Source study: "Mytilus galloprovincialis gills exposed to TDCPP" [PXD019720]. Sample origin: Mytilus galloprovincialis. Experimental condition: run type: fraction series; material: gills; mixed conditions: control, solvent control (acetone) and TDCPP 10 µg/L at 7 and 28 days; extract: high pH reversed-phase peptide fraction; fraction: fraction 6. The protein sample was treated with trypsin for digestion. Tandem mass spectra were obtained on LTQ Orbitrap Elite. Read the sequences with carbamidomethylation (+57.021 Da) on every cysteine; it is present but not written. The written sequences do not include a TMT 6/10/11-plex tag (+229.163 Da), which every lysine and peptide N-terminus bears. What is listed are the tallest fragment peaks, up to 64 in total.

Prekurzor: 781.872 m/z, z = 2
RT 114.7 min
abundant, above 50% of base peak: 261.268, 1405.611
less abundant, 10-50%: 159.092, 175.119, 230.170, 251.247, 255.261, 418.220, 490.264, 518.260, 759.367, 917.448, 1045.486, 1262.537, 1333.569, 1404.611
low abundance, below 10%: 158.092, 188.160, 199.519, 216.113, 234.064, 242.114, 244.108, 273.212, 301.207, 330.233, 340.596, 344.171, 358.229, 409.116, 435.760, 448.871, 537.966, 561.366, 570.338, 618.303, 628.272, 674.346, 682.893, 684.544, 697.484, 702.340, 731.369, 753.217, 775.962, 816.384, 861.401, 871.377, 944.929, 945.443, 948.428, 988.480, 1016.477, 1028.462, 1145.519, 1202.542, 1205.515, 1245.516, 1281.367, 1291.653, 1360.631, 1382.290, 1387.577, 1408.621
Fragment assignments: 175.12 [y1], 418.22 [y3], 618.30 [y5], 861.40 [y7], 948.43 [y8], 1045.49 [y9], 1205.52 [y10], 1262.54 [y11], 301.21 [b1], 358.23 [b2], 518.26 [b3], 702.34 [b5], 759.37 [b6], 945.44 [b7], 1016.48 [b8], 1145.52 [b9], 1202.54 [b10], 158.09 [y1-17], 344.17 [y2-17], 1028.46 [y9-17], 1245.52 [y11-17], 273.21 [a1], 330.23 [a2], 490.26 [a3], 674.35 [a5], 731.37 [a6], 917.45 [a7], 988.48 [a8], 242.11 [internal PSG], 628.27 [internal PSGWAE], 159.09 [imm(W)], 230.17 [intact tag]
Candidates, best first:
1) AGCPSGWAEGWR (confidence 0.99)
Modified residues: only the fixed ones; Explained intensity: 42%; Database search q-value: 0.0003; Neutral mass: 1561.729 Da